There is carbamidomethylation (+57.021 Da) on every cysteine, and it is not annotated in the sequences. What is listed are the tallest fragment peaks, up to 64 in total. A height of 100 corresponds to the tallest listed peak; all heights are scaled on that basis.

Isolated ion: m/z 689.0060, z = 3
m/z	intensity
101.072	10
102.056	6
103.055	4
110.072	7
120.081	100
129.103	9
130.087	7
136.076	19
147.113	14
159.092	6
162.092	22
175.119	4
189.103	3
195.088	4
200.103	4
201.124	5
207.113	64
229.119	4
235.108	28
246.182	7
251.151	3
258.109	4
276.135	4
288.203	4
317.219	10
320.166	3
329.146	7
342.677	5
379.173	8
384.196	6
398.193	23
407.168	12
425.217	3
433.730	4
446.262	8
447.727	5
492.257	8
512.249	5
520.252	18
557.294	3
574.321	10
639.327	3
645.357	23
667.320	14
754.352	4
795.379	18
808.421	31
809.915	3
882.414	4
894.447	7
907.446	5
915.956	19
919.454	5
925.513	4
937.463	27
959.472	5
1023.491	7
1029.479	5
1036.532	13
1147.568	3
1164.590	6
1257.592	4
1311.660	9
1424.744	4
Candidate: FSPDGHLFQVEYAQEAVK (0.99)
PTMs: none
Chemical formula: C95H137N23O29
Calculated monoisotopic mass: 2063.9953 Da
Mass error: +0.4 ppm
Cleavages seen: 15 of 17
Measured neutral mass: 2063.996 Da
Residues whose order the peaks leave open: P3-D4, G5-H6
Interpreted peaks: {"y1+ +K": 147.113, "y2+ +V": 246.182, "y3+ +A": 317.219, "y4+ +E": 446.262, "y5+ +Q": 574.321, "y6+ +A": 645.357, "y7+ +Y": 808.421, "y8+ +E": 937.463, "y9+ +V": 1036.532, "y10+ +Q": 1164.590, "y11+ +F": 1311.660, "y12+ +L": 1424.744, "y14++ +GH": 809.915, "y16++ +PD": 915.956, "y17++ +S": 959.472, "b2+ +FS": 235.108, "b7+": 754.352, "b9+ +FQ": 1029.479, "b11+ +VE": 1257.592, "y1-H2O+": 129.103, "y1-NH3+": 130.087, "y5-NH3+": 557.294, "y8-H2O+": 919.454, "y10-NH3+": 1147.568, "y16-NH3++": 907.446, "a2+": 207.113, "int(GH)": 195.088, "int(AQ)": 200.103, "int(VE-CO)": 201.124, "int(VE)": 229.119, "int(HL)": 251.151, "int(QE)": 258.109, "int(FQ)": 276.135, "int(AQE)": 329.146, "int(PDGH)": 407.168, "int(PDGHL)": 520.252, "int(PDGHLF)": 667.320, "imm Q": 101.072, "imm E": 102.056, "imm H": 110.072, "imm F": 120.081, "imm Y": 136.076}

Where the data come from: The biological source of the sample is Homo sapiens. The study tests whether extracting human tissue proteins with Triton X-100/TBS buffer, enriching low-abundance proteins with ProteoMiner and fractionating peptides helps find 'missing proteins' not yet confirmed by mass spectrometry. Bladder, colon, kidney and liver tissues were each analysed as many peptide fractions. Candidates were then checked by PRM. How were the ions fragmented? By HCD.